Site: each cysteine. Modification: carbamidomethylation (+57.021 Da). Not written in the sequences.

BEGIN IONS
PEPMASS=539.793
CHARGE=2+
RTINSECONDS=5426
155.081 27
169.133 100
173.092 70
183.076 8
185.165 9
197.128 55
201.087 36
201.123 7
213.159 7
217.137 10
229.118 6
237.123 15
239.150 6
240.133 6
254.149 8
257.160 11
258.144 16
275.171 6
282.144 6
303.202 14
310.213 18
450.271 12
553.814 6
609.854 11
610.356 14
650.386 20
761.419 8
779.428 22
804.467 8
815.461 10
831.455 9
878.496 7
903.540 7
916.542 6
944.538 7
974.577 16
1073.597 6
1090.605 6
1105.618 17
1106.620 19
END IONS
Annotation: 173.092 a2 | 183.076 b2-H2O | 201.087 b2 | 282.144 b3-H2O | 303.202 y3 | 450.271 y4 | 650.386 y6 | 761.419 y7-H2O | 779.428 y7 | 878.496 y8
Possible sequences:
- EAVESLFGVK: almost certain
PTMs: none
Formula: C49H79N11O16
Monoisotopic mass: 1077.5706 Da
Explained intensity: 31%
Bond coverage: 5 of 9
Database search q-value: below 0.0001
Protein match: Large ribosomal subunit protein uL23 (rplW, Q5LLU8)
Residues: 44-53
Species: Ruegeria pomeroyi
Probable co-eluting peptide: AEPVLMAVRPYIQK (3+), giving 275.171 y2 | 804.467 y6 | 903.540 y7 | 974.577 y8 | 1105.618 y9

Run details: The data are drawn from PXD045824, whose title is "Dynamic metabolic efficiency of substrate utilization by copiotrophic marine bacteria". The study's record names Alteromonas macleodii and Ruegeria pomeroyi DSS-3. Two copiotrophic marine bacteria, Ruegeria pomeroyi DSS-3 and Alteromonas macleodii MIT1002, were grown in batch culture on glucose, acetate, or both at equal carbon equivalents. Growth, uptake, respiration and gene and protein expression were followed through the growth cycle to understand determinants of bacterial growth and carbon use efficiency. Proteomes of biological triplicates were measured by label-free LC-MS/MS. Sample conditions: strain: DSS-3; material: cells; medium: glucose + acetate. The digestion used trypsin. The mass spectrometer used for acquisition was Orbitrap Fusion.